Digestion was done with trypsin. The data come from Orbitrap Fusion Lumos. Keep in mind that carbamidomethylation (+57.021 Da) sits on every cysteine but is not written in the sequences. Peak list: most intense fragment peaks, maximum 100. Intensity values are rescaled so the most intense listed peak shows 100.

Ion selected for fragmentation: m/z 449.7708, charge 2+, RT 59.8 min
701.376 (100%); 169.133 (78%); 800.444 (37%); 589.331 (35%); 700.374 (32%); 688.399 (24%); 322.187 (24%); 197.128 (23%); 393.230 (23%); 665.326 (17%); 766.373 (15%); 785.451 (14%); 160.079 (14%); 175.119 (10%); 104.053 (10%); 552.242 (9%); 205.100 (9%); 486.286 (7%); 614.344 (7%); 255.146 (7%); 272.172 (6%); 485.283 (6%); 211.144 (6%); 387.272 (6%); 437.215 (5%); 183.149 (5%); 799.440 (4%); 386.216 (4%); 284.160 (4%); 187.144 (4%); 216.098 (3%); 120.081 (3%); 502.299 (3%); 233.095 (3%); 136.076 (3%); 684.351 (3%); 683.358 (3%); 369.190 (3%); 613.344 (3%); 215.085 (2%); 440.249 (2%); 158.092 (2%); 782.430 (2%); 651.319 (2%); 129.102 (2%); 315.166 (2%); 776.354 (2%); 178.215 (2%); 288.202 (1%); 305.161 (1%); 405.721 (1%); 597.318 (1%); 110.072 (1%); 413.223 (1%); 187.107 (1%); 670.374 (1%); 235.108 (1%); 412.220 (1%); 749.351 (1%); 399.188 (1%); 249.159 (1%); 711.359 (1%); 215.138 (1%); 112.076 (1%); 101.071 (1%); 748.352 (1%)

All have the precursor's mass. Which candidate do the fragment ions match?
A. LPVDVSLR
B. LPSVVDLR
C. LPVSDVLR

Candidate C. b and y ions matched to peaks: 7 for A, 7 for B and 9 for C.

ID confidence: high
Labelled peaks: y1-NH3 (158.092) | y1 (175.119) | a2 (183.149) | b2 (211.144) | int. PVS (284.160) | y2 (288.202) | y3 (387.272) | y7++ (393.230) | int. PVSD (399.188) | y4 (502.299) | y5 (589.331) | y6 (688.399) | y7 (785.451)